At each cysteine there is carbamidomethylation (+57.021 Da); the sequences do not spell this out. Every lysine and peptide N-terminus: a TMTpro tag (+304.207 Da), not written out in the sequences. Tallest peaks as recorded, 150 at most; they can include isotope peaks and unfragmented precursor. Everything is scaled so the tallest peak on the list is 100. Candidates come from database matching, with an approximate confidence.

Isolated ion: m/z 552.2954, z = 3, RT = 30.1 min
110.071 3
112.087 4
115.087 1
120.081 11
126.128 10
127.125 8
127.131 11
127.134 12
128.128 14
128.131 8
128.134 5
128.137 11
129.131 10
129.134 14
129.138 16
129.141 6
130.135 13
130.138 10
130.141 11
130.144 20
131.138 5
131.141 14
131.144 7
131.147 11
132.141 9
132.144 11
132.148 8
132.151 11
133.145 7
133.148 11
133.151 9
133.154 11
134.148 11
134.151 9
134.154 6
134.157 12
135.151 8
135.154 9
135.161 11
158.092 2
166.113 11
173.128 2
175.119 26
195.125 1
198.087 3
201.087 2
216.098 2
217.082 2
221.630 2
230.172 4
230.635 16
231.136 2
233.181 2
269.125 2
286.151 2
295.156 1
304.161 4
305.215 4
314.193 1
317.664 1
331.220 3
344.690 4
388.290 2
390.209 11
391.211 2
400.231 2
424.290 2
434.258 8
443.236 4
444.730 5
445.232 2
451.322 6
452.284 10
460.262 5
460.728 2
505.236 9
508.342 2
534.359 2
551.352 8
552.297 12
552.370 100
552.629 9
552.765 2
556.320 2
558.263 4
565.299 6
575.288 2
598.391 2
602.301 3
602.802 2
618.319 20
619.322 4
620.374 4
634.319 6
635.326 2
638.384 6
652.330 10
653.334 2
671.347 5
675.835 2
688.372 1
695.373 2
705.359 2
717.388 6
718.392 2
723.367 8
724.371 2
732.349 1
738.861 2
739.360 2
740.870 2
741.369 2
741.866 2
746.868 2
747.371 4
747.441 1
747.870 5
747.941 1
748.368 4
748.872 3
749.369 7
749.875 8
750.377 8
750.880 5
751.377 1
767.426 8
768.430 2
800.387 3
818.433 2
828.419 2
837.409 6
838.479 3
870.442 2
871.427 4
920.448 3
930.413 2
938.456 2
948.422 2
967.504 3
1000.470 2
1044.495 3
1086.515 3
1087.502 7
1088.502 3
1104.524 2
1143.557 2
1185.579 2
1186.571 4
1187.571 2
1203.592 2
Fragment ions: 175.119 = y1 | 331.220 = y2 | 166.113 = y2(2+) | 460.262 = y3 | 230.635 = y3(2+) | 575.288 = y4 | 688.372 = y5 | 344.690 = y5(2+) | 444.730 = y7(2+) | 1104.524 = y9 | 1203.592 = y10 | 602.301 = y10(2+) | 452.284 = b1 | 638.384 = b3 | 767.426 = b4 | 967.504 = b6 | 158.092 = y1-17 | 314.193 = y2-17 | 443.236 = y3-17 | 221.630 = y3-18(2+) | 558.263 = y4-17 | 671.347 = y5-17 | 800.387 = y6-17 | 870.442 = y7-18 | 871.427 = y7-17 | 1000.470 = y8-17 | 1086.515 = y9-18 | 1087.502 = y9-17 | 1185.579 = y10-18 | 1186.571 = y10-17 | 620.374 = b3-18 | 424.290 = a1 | 552.297 = precursor(3+) | 201.087 = EA internal | 217.082 = SE internal | 286.151 = ER internal | 112.087 = R-17 immonium | 120.081 = F immonium | 305.215 = cleaved tag | 126.128 = reporter | 127.125 = reporter | 127.131 = reporter | 127.134 = reporter | 128.128 = reporter | 128.131 = reporter | 128.134 = reporter | 128.137 = reporter | 129.131 = reporter | 129.134 = reporter | 129.138 = reporter | 129.141 = reporter | 130.135 = reporter | 130.138 = reporter | 130.141 = reporter | 130.144 = reporter | 131.138 = reporter | 131.141 = reporter | 131.144 = reporter | 131.147 = reporter | 132.141 = reporter | 132.144 = reporter | 132.148 = reporter | 132.151 = reporter | 133.145 = reporter | 133.148 = reporter | 133.151 = reporter | 133.154 = reporter | 134.148 = reporter | 134.151 = reporter | 134.154 = reporter | 134.157 = reporter | 135.151 = reporter | 135.154 = reporter | 135.161 = reporter | 231.136 = y3(2+) iso1 | 445.232 = y7(2+) iso1 | 552.629 = precursor(3+) iso1 | 602.802 = y10(2+) iso1 | 768.430 = b4 iso1 | 1088.502 = y9-17 iso1 | 1187.571 = y10-17 iso1
Sequence: FVSEAELDERR (prob. 0.99)
Mods: only the fixed ones; Chemical formula: C65[13C]7H116N18[15N]2O24; Monoisotopic mass: 1653.8647 Da; Share of listed intensity explained: 62%; Cleavages seen: 9 of 10; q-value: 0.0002; Species: Homo sapiens

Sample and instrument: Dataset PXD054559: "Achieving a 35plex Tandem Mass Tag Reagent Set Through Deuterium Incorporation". Sample origin: Homo sapiens. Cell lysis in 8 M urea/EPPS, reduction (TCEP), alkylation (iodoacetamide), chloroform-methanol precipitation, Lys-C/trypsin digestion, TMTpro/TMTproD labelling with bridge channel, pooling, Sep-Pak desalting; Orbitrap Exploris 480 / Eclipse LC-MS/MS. Protease for the digest: trypsin. Acquired with HCD fragmentation.